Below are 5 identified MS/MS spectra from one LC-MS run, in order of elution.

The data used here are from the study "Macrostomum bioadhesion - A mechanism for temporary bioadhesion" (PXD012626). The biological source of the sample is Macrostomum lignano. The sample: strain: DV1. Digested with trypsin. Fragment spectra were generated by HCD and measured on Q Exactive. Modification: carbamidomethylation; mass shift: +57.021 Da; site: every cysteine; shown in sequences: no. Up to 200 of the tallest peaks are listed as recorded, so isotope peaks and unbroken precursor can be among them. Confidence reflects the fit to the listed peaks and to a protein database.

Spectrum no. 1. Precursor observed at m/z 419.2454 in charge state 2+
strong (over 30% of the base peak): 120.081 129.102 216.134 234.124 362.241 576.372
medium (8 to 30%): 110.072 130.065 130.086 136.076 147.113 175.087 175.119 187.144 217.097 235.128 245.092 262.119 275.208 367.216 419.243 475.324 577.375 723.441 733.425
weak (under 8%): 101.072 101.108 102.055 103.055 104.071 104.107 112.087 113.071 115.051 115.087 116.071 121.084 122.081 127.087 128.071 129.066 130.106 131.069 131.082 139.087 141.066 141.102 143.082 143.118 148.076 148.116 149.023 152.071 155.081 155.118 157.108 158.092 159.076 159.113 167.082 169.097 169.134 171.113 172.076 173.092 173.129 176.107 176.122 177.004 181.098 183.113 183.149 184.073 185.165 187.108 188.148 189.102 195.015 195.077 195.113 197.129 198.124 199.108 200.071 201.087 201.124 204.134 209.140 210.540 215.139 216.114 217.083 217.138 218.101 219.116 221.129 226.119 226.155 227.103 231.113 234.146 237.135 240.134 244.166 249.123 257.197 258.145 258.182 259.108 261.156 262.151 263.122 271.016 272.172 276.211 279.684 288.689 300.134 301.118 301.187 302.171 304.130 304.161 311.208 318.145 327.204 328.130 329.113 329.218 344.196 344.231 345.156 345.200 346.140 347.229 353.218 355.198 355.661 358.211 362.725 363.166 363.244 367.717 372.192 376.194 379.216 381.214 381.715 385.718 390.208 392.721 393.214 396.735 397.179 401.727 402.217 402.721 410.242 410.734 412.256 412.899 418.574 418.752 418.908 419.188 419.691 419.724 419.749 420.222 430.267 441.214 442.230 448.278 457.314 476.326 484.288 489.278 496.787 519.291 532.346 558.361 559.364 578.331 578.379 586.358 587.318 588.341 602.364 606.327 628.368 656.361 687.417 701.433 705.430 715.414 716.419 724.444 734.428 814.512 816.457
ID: NFTISKK
Conf.: confident
Alternatives: nothing close
Annotated peaks: 120.081 imm(F), 234.124 a2, 129.102 y1-18, 576.372 y5, 216.134 SK internal, 362.241 y3, 147.113 y1, 475.324 y4, 187.144 TI-28 internal, 130.086 y1-17, 262.119 b2, 577.375 y5 isotope, 275.208 y2, 723.441 y6, 419.243 p^2, 235.128 a2 isotope, 245.092 b2-17, 215.139 TI internal, 345.156 b3-18, 221.129 FT-28 internal, 198.124 SK-18 internal, 121.084 imm(F) isotope, 249.123 FT internal, 558.361 y5-18, 476.326 y4 isotope, 363.244 y3 isotope, 724.444 y6 isotope, 344.231 y3-18, 130.106 y1-18 isotope, 257.197 y2-18, 197.129 TI-18 internal, 302.171 TIS internal, 363.166 b3, 353.218 y6-18^2, 217.138 SK internal isotope, 201.124 IS internal, 173.129 IS-28 internal, 410.734 p-17^2, 457.314 y4-18, 329.218 ISK internal, 346.140 b3-17, 430.267 TISK internal, 231.113 FT-18 internal, 705.430 y6-18, 279.684 y5-18^2, 183.113 IS-18 internal, 263.122 b2 isotope, 410.242 p-18^2, 101.108 imm(K), 288.689 y5^2, 578.379 y5 2nd isotope, 258.182 y2-17, 311.208 ISK-18 internal, 188.148 TI-28 internal isotope, 276.211 y2 isotope, 559.364 y5-18 isotope, 148.116 y1 isotope

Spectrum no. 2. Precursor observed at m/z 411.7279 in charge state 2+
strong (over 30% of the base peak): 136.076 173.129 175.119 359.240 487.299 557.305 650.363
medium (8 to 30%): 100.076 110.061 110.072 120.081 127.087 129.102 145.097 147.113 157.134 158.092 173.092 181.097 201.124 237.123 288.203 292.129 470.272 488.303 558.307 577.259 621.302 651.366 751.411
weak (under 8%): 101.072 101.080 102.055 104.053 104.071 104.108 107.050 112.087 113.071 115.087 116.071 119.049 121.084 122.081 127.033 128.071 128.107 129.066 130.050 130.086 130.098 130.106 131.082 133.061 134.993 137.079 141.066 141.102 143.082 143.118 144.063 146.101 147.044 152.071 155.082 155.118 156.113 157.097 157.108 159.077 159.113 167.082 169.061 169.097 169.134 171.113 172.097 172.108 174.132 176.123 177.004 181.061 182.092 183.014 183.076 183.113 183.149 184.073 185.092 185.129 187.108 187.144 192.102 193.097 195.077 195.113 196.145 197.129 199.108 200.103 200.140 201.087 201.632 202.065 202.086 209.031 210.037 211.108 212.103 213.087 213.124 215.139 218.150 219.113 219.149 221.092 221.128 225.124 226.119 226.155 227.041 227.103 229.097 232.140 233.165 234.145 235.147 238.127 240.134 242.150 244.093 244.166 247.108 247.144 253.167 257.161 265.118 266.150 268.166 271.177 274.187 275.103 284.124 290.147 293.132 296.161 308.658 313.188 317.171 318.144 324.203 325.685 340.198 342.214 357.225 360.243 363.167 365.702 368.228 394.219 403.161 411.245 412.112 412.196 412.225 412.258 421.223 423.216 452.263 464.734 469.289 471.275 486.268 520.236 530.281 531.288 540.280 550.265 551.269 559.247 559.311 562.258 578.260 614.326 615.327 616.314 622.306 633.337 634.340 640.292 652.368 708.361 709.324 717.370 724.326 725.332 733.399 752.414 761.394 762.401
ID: ATYQAIR
Conf.: confident
Alternatives: nothing close
Annotated peaks: 136.076 imm(Y), 650.363 y5, 487.299 y4, 175.119 y1, 359.240 y3, 145.097 a2, 237.123 TY-28 internal, 470.272 y4-17, 651.366 y5 isotope, 173.092 b2, 157.134 AI-28 internal, 292.129 YQ internal, 488.303 y4 isotope, 288.203 y2, 158.092 y1-17, 751.411 y6, 101.072 imm(Q), 363.167 YQA internal, 155.082 b2-18, 137.079 imm(Y) isotope, 342.214 y3-17, 247.108 TY-18 internal, 271.177 y2-17, 360.243 y3 isotope, 469.289 y4-18, 185.129 AI internal, 471.275 y4-17 isotope, 112.087 imm(R-17), 318.144 b3-18, 633.337 y5-17, 265.118 TY internal, 325.685 y5^2, 176.123 y1 isotope, 752.414 y6 isotope, 200.103 QA internal, 652.368 y5 2nd isotope, 317.171 y5-17^2, 146.101 a2 isotope, 157.108 y1-18, 238.127 TY-28 internal isotope, 733.399 y6-18, 313.188 QAI internal, 293.132 YQ internal isotope, 634.340 y5-17 isotope, 172.108 QA-28 internal

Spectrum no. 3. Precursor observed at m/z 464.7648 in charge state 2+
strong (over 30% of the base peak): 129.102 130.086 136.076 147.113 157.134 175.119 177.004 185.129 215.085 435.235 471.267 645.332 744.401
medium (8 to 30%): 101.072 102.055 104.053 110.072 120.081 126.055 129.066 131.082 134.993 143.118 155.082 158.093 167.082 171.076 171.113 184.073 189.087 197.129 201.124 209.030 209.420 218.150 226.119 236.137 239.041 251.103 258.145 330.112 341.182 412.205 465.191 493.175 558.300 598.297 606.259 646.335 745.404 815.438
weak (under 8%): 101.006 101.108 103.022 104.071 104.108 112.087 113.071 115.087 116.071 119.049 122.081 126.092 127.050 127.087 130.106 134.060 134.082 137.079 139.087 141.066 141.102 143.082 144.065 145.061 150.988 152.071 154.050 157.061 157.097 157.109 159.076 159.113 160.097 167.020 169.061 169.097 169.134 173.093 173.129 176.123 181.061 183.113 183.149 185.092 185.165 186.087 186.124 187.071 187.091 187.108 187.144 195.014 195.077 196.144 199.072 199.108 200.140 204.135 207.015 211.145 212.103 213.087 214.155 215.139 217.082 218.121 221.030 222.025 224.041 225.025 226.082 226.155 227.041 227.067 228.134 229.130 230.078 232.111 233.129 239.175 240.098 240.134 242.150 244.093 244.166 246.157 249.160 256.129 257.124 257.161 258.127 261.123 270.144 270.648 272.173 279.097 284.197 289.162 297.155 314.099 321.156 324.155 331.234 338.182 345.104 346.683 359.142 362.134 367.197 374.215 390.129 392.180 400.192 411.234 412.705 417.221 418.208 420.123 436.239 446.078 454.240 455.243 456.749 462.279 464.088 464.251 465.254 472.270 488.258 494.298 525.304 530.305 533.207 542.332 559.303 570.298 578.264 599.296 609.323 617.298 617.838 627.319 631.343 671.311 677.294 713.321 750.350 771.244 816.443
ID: LAVSSPGAAR
Conf.: confident
Alternatives: nothing close
Annotated peaks: 175.119 y1, 645.332 y7, 185.129 b2, 157.134 a2, 744.401 y8, 471.267 y5, 558.300 y6, 815.438 y9, 646.335 y7 isotope, 745.404 y8 isotope, 158.093 y1-17, 236.137 y5^2, 258.145 AVS internal, 226.119 PGA internal, 112.087 imm(R-17), 270.648 y6-18^2, 454.240 y5-17, 374.215 y4, 240.134 AVS-18 internal, 472.270 y5 isotope, 157.109 y1-18, 297.155 PGAA internal, 559.303 y6 isotope, 229.130 y2-17, 816.443 y9 isotope, 284.197 b3, 176.123 y1 isotope, 246.157 y2, 627.319 y7-18

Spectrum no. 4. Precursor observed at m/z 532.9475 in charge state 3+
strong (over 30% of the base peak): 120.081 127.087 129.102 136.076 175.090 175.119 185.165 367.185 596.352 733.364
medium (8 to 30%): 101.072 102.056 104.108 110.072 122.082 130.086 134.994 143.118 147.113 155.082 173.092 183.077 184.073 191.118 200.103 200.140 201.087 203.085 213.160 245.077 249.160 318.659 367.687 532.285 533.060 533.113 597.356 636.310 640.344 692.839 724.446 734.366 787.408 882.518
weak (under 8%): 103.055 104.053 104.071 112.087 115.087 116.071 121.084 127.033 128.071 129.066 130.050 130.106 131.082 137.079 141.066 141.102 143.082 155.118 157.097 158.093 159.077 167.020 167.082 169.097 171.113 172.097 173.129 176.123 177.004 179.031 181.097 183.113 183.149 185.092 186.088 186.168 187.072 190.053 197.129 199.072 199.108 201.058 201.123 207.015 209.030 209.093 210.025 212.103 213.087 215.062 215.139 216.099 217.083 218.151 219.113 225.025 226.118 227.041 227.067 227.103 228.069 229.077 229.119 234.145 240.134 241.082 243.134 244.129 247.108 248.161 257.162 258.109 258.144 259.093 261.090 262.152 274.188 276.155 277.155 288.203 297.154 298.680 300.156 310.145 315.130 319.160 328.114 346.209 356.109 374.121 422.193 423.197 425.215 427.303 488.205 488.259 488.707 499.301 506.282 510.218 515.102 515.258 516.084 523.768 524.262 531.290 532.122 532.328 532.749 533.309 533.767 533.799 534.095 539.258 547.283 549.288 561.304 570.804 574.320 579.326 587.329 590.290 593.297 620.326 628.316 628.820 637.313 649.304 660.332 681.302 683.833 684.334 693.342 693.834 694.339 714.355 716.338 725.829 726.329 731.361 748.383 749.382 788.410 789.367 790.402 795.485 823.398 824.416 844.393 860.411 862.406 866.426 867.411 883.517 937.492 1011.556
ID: VIEDEESAKPPQVR
Conf.: confident
Alternatives: nothing close
Annotated peaks: 596.352 y5, 185.165 a2, 175.119 y1, 102.056 imm(E), 597.356 y5 isotope, 692.839 y12^2, 101.072 imm(Q), 882.518 y8, 213.160 b2, 724.446 y6, 795.485 y7, 749.382 y13^2, 158.093 y1-17, 683.833 y12-18^2, 693.342 y12^2 isotope, 628.316 y11^2, 186.168 a2 isotope, 570.804 y10^2, 499.301 y4, 112.087 imm(R-17), 883.517 y8 isotope, 579.326 y5-17, 684.334 y12-18^2 isotope, 257.162 y2-17, 298.680 y5^2, 506.282 y9^2, 274.188 y2, 628.820 y11^2 isotope, 176.123 y1 isotope, 1011.556 y9

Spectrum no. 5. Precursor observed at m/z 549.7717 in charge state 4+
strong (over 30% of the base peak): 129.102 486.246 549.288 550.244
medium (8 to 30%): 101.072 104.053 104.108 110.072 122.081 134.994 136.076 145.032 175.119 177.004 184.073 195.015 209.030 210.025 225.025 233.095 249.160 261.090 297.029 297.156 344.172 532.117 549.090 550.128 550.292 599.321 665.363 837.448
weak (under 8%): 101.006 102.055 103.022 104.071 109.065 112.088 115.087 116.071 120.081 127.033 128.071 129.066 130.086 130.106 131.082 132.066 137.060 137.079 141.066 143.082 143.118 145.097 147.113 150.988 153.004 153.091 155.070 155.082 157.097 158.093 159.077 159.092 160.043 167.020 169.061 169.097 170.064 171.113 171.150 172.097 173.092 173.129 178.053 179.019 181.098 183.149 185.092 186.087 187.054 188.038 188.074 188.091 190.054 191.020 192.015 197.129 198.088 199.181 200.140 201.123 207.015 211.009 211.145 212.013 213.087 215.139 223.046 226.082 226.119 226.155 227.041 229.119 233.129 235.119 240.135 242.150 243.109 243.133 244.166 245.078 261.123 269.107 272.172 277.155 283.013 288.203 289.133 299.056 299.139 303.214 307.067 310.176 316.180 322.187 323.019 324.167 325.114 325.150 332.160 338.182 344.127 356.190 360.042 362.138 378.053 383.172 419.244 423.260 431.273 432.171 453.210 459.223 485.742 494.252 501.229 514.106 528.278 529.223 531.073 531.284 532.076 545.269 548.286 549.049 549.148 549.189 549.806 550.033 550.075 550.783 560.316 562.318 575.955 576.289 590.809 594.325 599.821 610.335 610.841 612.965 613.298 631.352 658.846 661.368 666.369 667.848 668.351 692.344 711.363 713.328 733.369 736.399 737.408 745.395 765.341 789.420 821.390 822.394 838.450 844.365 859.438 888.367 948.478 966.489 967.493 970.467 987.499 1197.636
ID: QGGVEPYMHPIQNNAEQKR
Conf.: fairly confident
Alternatives: nothing close
Annotated peaks: 136.076 imm(Y), 175.119 y1, 110.072 imm(H), 104.053 imm(M), 599.321 y10^2, 101.072 a1, 102.055 imm(E), 560.316 y4, 453.210 b5-18, 631.352 y5, 599.821 y10^2 isotope, 431.273 y3, 1197.636 y10, 859.438 y7, 325.150 b4-17, 158.093 a2, 987.499 y8, 169.061 b2-17, 590.809 y10-17^2, 844.365 b8-18, 226.082 b3-17, 575.955 y14^3, 667.848 y11^2, 658.846 y11-18^2, 137.079 imm(Y) isotope, 243.109 b3, 324.167 b4-18, 576.289 y14^3 isotope, 970.467 y8-17, 745.395 y6, 485.742 y8-17^2, 303.214 y2, 668.351 y11^2 isotope, 112.088 imm(R-17), 494.252 y8^2, 713.328 b7-18, 733.369 y12^2, 186.087 b2, 316.180 y5^2, 545.269 p-18^4